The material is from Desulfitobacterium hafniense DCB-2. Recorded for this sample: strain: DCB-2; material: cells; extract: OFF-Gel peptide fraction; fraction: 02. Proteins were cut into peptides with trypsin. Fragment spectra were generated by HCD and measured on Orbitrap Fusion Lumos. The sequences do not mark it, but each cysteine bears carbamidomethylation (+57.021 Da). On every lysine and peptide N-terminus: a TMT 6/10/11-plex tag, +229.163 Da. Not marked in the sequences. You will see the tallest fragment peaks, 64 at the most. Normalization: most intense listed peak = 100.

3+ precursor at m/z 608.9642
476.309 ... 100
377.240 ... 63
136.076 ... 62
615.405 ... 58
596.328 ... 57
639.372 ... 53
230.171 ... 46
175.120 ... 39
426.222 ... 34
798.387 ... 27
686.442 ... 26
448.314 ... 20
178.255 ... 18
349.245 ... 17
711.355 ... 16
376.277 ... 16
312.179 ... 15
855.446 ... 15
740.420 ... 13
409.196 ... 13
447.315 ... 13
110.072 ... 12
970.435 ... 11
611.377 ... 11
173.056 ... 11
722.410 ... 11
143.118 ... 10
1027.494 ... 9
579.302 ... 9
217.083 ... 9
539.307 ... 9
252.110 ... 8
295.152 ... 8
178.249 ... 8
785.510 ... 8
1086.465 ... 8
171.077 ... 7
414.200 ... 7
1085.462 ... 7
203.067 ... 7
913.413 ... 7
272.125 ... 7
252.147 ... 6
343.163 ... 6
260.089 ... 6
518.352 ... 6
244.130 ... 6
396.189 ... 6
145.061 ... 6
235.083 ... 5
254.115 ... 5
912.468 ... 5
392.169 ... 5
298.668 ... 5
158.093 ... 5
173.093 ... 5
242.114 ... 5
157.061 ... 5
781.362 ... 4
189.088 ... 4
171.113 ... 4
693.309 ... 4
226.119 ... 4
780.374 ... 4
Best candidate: FVYTDGDSDGINHR (very high, 99%)
Error: +3.6 ppm
Share of listed intensity explained: 77%
Backbone bonds with an ion: 13 of 13
Taxon: Desulfitobacterium hafniense
Order not fixed by the main ion series: none
Ions assigned: 476.309 b2, 377.240 b1, 136.076 imm. Y, 596.328 y5, 639.372 b3, 230.171 intact tag, 175.120 y1, 426.222 y3, 798.387 y7, 448.314 a2, 349.245 a1, 711.355 y6, 312.179 y2, 855.446 b5, 740.420 b4, 409.196 y3-NH3, 110.072 imm. H, 970.435 y9, 611.377 a3, 173.056 int DG, 722.410 b4-H2O, 143.118 int GI-CO, 1027.494 b7, 579.302 y5-NH3, 217.083 int TD, 539.307 y4, 252.110 int NH, 295.152 y2-NH3, 1086.465 y10 M+1, 1085.462 y10, 203.067 int DS, 913.413 y8, 260.089 int GDS, 145.061 int DG-CO, 912.468 b6, 298.668 y5²⁺, 158.093 y1-NH3, 781.362 y7-NH3, 189.088 int TD-CO, 171.113 int GI, 780.374 y7-H2O